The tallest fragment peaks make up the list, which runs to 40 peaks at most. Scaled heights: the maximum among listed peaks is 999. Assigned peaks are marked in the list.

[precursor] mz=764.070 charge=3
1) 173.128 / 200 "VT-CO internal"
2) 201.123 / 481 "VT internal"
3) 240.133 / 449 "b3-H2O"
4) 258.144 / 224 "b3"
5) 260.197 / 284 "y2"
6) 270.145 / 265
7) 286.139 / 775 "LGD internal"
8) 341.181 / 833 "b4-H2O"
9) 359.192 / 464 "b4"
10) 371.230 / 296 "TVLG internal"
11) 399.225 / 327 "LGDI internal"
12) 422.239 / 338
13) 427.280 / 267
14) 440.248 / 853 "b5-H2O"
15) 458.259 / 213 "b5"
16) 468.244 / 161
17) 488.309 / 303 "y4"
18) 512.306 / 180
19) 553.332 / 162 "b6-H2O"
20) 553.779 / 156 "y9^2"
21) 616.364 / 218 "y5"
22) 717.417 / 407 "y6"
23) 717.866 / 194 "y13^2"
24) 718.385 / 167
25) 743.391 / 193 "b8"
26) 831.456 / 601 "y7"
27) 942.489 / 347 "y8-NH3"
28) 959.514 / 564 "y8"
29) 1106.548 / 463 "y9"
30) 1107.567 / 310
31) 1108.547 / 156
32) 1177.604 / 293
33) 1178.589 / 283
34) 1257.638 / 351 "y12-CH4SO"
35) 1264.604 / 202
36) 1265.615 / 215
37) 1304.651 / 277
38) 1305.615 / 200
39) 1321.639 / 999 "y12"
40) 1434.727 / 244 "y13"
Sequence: ASVTVLGDILGSAM[Oxidation]QNTQDLLK
Certainty: high
Competing matches: none
Chemical formula: C97H168N26O35S; Theoretical neutral mass: 2289.1886 Da; Intensity explained: 76%; Bonds covered: 13 of 21; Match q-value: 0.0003; Protein: Alpha-2-macroglobulin-P (A2m, Q6GQT1); Protein's organism: Mus musculus; Precursor neutral mass: 2289.188 Da; Order not fixed by the main ion series: A1-V3, L6-D8, G11-A13, D19-L20, L21-K22

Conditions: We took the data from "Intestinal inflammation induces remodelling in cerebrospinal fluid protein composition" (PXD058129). The sample originates from Mus musculus. Experimental condition: material: cerebrospinal fluid; extract: ENRICH-iST bead enrichment. The protease used was trypsin. Data were collected on Q Exactive.